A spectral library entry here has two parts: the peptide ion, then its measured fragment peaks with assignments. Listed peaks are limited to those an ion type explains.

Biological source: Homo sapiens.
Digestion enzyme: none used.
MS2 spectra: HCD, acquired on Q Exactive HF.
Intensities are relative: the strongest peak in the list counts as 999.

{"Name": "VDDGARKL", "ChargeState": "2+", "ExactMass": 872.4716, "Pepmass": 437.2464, "peak_list": [[72.082, 999, "imm. V"], [84.082, 63, "imm. K-NH3"], [86.097, 127, "imm. L/I"], [88.040, 16, "imm. D"], [132.102, 38, "y1"], [187.108, 209, "a2"], [215.103, 175, "b2"], [272.683, 94, "y5(2+)"], [330.131, 28, "b3"], [330.196, 147, "y6(2+)"], [378.704, 28, "y7-H2O(2+)"], [387.710, 160, "y7(2+)"], [400.196, 15, "int(DGAR)"], [413.262, 19, "int(GARK)"], [416.299, 20, "y3"], [428.239, 27, "precursor-H2O(2+)"], [487.336, 19, "y4"], [544.359, 232, "y5"], [642.359, 15, "y6-NH3"], [659.387, 238, "y6"], [756.403, 23, "y7-H2O"], [774.413, 207, "y7"]]}
Assignment confidence: very strong

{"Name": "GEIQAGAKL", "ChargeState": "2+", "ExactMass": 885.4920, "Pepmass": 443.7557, "peak_list": [[84.045, 53, "imm. E-H2O"], [84.082, 241, "imm. K-NH3"], [86.097, 999, "imm. L/I"], [101.072, 83, "imm. Q"], [102.056, 58, "imm. E"], [132.102, 97, "y1"], [159.077, 310, "a2"], [187.072, 346, "b2"], [200.104, 32, "int(QA)"], [200.140, 72, "int(AK)"], [242.151, 144, "int(IQ)"], [257.161, 36, "int(GAK)"], [260.198, 159, "y2"], [300.156, 49, "b3"], [313.188, 26, "int(IQA)"], [328.163, 41, "int(QAGA)"], [328.198, 38, "int(AGAK)"], [331.235, 25, "y3"], [350.722, 39, "y7(2+)"], [388.257, 117, "y4"], [459.294, 249, "y5"], [570.326, 126, "y6-NH3"], [587.353, 107, "y6"], [700.437, 88, "y7"]]}
Assignment confidence: very strong